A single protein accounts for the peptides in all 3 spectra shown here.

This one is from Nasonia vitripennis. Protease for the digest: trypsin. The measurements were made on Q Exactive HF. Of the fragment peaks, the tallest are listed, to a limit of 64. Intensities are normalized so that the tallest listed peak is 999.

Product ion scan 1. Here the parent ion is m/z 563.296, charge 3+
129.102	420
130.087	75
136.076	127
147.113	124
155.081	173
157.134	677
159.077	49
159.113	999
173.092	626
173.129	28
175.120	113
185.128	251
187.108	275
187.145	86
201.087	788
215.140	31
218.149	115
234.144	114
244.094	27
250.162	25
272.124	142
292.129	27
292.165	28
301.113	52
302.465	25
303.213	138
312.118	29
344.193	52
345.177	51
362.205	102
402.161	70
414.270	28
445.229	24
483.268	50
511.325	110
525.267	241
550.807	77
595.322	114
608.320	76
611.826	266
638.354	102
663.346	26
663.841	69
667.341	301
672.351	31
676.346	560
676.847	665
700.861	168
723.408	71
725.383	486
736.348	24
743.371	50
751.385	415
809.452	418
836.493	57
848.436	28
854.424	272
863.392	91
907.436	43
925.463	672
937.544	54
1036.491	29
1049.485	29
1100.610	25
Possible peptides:
  SVTGQDYKPNSPPVAK (confidence 99%)
Peak annotations:
129.102: y1-H2O
130.087: y1-NH3
136.076: imm(Y)
147.113: y1
159.113: y3++
187.108: b2
218.149: y2
301.113: internal GQD
345.177: b4
402.161: internal TGQD
414.270: y4
511.325: y5
550.807: y10++
608.320: y11++
663.346: y12-H2O++
663.841: y12-NH3++
672.351: y12++
700.861: y13++
751.385: y14++
809.452: y8
937.544: y9
1100.610: y10

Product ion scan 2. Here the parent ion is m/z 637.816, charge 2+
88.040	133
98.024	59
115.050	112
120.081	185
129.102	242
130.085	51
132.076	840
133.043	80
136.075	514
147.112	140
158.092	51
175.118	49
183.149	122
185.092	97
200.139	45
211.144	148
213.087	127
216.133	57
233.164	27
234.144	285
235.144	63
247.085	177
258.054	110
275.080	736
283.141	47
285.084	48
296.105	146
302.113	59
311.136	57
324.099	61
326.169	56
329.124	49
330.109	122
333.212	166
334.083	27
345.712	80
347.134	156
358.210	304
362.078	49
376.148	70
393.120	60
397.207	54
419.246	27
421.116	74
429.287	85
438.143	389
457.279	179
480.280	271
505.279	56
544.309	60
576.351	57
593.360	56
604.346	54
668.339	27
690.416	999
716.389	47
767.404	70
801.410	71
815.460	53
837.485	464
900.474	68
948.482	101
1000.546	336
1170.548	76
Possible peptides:
  NC[+57.0215]YFPIFVSK (confidence 99%)
Peak annotations:
120.081: imm(F)
129.102: y1-H2O
130.085: y1-NH3
133.043: imm(C(cam))
136.075: imm(Y)
147.112: y1
183.149: internal PI-CO
211.144: internal PI
216.133: y2-H2O
234.144: y2
247.085: a2
258.054: b2-NH3
275.080: b2
283.141: internal YF-CO
296.105: internal C[+57.0215]Y-CO
311.136: internal YF
324.099: internal C[+57.0215]Y
333.212: y3
345.712: y6++
358.210: internal FPI
419.246: y7++
421.116: b3-NH3
438.143: b3
457.279: internal PIFV
480.280: y4
505.279: internal FPIF
544.309: internal PIFVS
593.360: y5
690.416: y6
837.485: y7
1000.546: y8
Probably co-isolated: DPIFYQLYSK, 2+, precursor 637.33. Ions: b2 213.087, b3 326.169, y3 397.207, y6 801.410, y7 948.482

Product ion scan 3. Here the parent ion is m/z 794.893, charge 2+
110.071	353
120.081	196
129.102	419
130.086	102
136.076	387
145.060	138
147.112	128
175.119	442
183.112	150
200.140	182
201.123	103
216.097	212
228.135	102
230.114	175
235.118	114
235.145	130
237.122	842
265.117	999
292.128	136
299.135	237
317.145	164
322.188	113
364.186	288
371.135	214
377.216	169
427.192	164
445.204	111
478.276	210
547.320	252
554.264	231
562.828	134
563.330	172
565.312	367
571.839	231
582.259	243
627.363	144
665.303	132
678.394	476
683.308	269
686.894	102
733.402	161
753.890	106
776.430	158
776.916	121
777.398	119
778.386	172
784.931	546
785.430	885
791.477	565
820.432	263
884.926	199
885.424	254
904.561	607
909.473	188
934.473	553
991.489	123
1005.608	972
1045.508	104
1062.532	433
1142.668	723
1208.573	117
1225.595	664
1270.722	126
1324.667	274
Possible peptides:
  TYVYQNSWGLTTR (confidence 99%)
Peak annotations:
136.076: imm(Y)
175.119: y1
237.122: a2
265.117: b2
364.186: b3
377.216: y3
547.320: y5
554.264: internal YVYQ
733.402: y6
820.432: y7
934.473: y8
1045.508: y9-NH3
1062.532: y9
1208.573: y10-NH3
1225.595: y10
1324.667: y11
Probably co-isolated: SGATQHTLLLSGVFR, 2+, precursor 793.94. Ions: b2 145.060, b3 216.097, b4 317.145, y2 322.188, b5 445.204, y4 478.276, y5 565.312, b6 582.259, y6 678.394, b7 683.308, y7 791.477, y8 904.561, b9 909.473, y9 1005.608, y10 1142.668, y11 1270.722

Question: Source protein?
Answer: Bifunctional glutamate/proline--tRNA ligase (A0A7M7QFY7).